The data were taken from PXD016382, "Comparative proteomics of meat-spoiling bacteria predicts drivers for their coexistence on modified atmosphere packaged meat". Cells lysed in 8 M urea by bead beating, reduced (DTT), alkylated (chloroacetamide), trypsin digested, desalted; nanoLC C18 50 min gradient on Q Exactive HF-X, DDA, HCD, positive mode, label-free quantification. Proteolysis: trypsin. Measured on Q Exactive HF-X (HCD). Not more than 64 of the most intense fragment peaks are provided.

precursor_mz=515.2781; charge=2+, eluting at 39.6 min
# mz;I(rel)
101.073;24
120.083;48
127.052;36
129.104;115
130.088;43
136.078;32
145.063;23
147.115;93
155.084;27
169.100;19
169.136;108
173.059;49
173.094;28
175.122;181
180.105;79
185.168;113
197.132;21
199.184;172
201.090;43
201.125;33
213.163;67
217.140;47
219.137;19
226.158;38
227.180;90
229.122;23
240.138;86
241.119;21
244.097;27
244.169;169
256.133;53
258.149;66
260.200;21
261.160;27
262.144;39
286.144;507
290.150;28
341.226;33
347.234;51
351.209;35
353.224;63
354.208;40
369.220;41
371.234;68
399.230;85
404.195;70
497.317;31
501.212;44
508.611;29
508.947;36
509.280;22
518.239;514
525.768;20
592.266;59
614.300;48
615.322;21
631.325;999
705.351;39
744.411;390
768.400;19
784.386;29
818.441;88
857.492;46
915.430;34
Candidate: GDLLLNNDR 99%
Chemical formula: C42H72N14O16
Monoisotopic mass: 1028.5251 Da
Precursor mass error: +16.1 ppm
Bond coverage: 7 of 8
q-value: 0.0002
Protein match: asparagine synthase (glutamine-hydrolyzing) (asnB, A0A1D2LRT6)
Fragment assignments: 175.122 y1 +R; 290.150 y2 +D; 404.195 y3 +N; 518.239 y4 +N; 631.325 y5 +L; 744.411 y6 +L; 857.492 y7 +L; 173.059 b2 +GD; 286.144 b3 +L; 399.230 b4 +L; 501.212 y4-NH3; 614.300 y5-NH3; 145.063 a2; 258.149 a3; 371.234 a4; 199.184 int(LL-CO); 201.125 int(DL-CO); 227.180 int(LL); 229.122 int(DL); 341.226 int(LLN)